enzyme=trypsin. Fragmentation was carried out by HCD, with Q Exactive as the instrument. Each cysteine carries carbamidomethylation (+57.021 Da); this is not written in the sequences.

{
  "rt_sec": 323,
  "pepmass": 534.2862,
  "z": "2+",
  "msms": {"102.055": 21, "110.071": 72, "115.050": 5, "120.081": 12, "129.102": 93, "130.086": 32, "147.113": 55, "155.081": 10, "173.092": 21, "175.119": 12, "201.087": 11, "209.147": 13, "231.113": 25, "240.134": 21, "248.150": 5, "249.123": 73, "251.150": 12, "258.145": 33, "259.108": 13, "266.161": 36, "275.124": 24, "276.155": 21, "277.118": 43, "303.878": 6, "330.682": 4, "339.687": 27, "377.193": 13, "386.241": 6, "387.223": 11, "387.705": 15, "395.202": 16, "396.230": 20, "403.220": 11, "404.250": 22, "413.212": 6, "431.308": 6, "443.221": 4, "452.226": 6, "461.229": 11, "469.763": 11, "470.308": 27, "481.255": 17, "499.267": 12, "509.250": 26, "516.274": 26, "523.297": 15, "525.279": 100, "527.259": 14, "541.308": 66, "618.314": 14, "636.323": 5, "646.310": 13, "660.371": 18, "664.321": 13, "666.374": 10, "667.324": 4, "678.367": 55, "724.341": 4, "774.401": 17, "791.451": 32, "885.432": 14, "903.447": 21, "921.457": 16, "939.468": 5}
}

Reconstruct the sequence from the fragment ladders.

The precursor ion at m/z 534.2862 carries charge 2+, so its neutral mass is 1066.558 Da.

For the y series, read from the C-terminus and start from water plus a proton (19.018):
y1 147.113: +128.095 = K
y2 276.155: +129.042 = E
y3 404.250: +128.095 = K
y4 541.308: +137.058 = H
y5 678.367: +137.059 = H
y6 791.451: +113.084 = L/I
Last y -> MH+ (whole peptide): 276.11 = a gap (could be E + F, in either order)

b ladder, read from the N-terminal end, beginning with a proton (1.007):
b2 277.118: +276.111 = a gap (could be E + F, in either order)
b4 527.259: +250.141 = a gap (could be H + L/I, in either order)
b5 664.321: +137.062 = H
b7 921.457: +257.136 = a gap (could be A + W, or E + K, or R + T, in either order)
Whole peptide (MH+, less water) minus the last b ion: 128.10 = K

So far the sequence reads <276.111>LHHKEK, with masses in place of the unread parts. Any L could be I.

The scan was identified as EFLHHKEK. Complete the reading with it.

- EF: calculated 276.111, observed 276.111
Peptide mass: 1066.556 Da (calculated).

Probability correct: 0.99
Fragment annotation: 525.279 is precursor-H2O++, 129.102 is y1-H2O+, 249.123 is a2+, 110.071 is imm. H, 541.308 is y4+, 678.367 is y5+, 147.113 is y1+, 277.118 is b2+, 266.161 is int(HK), 258.145 is y2-H2O+, 791.451 is y6+, 130.086 is y1-NH3+, 339.687 is y5++, 509.250 is b4-H2O+, 275.124 is int(HH), 404.250 is y3+, 276.155 is y2+, 102.055 is a1+, 903.447 is b7-H2O+, 396.230 is y6++, 774.401 is b6-H2O+, 395.202 is int(HKE), 921.457 is b7+, 523.297 is y4-H2O+, 387.705 is b6-H2O++, 527.259 is b4+, 646.310 is b5-H2O+, 259.108 is b2-H2O+, 377.193 is int(HKE-H2O), 664.321 is b5+, 120.081 is imm. F, 499.267 is a4+, 251.150 is int(LH), 387.223 is y3-NH3+, 469.763 is y7++, 403.220 is int(HHK), 461.229 is b7++, 452.226 is b7-H2O++, 386.241 is y3-H2O+, 636.323 is a5+, 330.682 is y5-H2O++